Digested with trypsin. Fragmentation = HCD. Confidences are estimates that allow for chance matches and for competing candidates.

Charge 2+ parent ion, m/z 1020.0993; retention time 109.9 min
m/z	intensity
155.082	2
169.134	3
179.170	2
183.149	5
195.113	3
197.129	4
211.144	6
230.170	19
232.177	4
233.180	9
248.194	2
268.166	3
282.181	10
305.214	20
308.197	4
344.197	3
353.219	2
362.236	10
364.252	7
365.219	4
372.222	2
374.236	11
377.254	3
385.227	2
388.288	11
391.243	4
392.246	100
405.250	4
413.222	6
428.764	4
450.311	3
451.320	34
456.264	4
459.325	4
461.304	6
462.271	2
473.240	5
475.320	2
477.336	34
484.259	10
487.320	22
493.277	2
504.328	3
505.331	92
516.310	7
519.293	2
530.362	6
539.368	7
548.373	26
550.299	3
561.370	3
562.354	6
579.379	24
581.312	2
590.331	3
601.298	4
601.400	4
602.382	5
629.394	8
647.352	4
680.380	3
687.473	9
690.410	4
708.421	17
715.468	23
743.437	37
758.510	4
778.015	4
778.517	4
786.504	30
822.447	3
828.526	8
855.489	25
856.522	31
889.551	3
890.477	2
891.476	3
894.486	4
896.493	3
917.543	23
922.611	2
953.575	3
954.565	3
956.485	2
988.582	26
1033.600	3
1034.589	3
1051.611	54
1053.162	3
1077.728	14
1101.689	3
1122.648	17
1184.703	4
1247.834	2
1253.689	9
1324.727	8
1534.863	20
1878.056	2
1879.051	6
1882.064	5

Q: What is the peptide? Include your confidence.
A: (+304.21)-SIPLAMAPVFEQK(+304.21) (0.99)

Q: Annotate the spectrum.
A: 169.134 [internal PV-CO]; 183.149 [internal IP-CO]; 197.129 [internal PV]; 211.144 [internal IP]; 268.166 [internal APV]; 282.181 [internal PLA]; 305.214 [intact tag]; 344.197 [internal PVF]; 364.252 [a1]; 392.246 [b1]; 413.222 [internal PLAM]; 451.320 [y1]; 473.240 [internal PVFE]; 477.336 [a2]; 484.259 [internal PLAMA]; 487.320 [b2-H2O]; 505.331 [b2]; 561.370 [y2-H2O]; 562.354 [y2-NH3]; 579.379 [y2]; 581.312 [internal PLAMAP]; 601.298 [internal PVFEQ]; 602.382 [b3]; 687.473 [a4]; 690.410 [y3-H2O]; 708.421 [y3]; 715.468 [b4]; 758.510 [a5]; 786.504 [b5]; 855.489 [y4]; 889.551 [a6]; 917.543 [b6]; 954.565 [y5]; 988.582 [b7]; 1033.600 [y6-H2O]; 1034.589 [y6-NH3]; 1051.611 [y6]; 1122.648 [y7]; 1184.703 [b9]; 1253.689 [y8]; 1324.727 [y9]; 1534.863 [y11]

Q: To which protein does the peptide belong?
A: Coatomer subunit gamma-2 (COPG2, Q9UBF2, Homo sapiens), residues 578 to 590.

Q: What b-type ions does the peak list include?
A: b1, b2, b3, b4, b5, b6, b7 and b9.